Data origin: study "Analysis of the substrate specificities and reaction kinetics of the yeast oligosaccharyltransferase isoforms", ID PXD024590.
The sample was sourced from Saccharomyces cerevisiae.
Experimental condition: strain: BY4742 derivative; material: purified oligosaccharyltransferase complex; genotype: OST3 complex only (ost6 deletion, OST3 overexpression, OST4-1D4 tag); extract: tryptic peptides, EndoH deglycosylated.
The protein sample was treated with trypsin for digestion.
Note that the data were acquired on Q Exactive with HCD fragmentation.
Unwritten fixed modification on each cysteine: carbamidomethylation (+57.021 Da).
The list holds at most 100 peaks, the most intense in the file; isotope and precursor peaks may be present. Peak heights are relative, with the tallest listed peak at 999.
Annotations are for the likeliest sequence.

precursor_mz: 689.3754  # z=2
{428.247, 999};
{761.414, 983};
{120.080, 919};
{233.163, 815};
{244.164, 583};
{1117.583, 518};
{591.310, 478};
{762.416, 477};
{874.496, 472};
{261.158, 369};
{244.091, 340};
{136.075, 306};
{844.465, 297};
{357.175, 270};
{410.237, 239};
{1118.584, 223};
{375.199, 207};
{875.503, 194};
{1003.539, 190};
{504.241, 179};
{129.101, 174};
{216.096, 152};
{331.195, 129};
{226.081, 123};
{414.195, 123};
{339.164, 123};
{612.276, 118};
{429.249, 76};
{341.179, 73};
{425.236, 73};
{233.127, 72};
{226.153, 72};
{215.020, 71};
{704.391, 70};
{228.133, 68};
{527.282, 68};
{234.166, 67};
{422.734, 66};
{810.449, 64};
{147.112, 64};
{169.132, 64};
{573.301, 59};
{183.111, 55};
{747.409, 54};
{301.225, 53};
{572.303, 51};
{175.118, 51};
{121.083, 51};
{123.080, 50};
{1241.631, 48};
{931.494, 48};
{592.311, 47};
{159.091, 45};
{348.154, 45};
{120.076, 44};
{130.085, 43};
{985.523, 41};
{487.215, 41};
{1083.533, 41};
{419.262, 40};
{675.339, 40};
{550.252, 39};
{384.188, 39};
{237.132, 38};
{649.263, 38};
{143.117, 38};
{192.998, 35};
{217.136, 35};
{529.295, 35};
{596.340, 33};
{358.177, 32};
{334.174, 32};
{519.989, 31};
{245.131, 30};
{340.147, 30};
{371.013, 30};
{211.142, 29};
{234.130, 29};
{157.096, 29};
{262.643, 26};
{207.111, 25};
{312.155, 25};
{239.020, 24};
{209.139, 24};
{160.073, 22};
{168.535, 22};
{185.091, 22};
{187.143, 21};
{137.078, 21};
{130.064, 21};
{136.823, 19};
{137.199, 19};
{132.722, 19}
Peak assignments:
* 120.080 = immonium F
* 121.083 = immonium F iso1
* 129.101 = y1-H2O
* 130.085 = y1-NH3
* 136.075 = immonium Y
* 137.078 = immonium Y iso1
* 147.112 = y1
* 157.096 = int PS-CO
* 185.091 = int PS
* 216.096 = int NE-CO
* 226.081 = int NE-H2O
* 226.153 = y2-H2O
* 228.133 = int LN
* 233.163 = a2
* 234.166 = a2 iso1
* 244.091 = int NE
* 244.164 = y2
* 261.158 = b2
* 331.195 = y3
* 334.174 = int GIY
* 339.164 = int LNE-H2O
* 348.154 = int YPS
* 357.175 = int LNE
* 358.177 = int LNE iso1
* 375.199 = b3
* 410.237 = y4-H2O
* 414.195 = int NELG
* 428.247 = y4
* 429.249 = y4 iso1
* 487.215 = b4-NH3
* 504.241 = b4
* 573.301 = y5-H2O
* 591.310 = y5
* 592.311 = y5 iso1
* 704.391 = y6
* 761.414 = y7
* 762.416 = y7 iso1
* 874.496 = y8
* 875.503 = y8 iso1
* 985.523 = y9-H2O
* 1003.539 = y9
* 1117.583 = y10
* 1118.584 = y10 iso1
Candidate peptides:
#1 FLNELGIYPSPK	99%
PTMs: none
Monoisotopic mass: 1376.7340 Da
Error: +1.6 ppm
Matched intensity: 82%
Organism: Saccharomyces cerevisiae
Observed mass: 1376.736 Da
Specificity: one end was not made by the enzyme
Order not shown by the fragments: F1-L2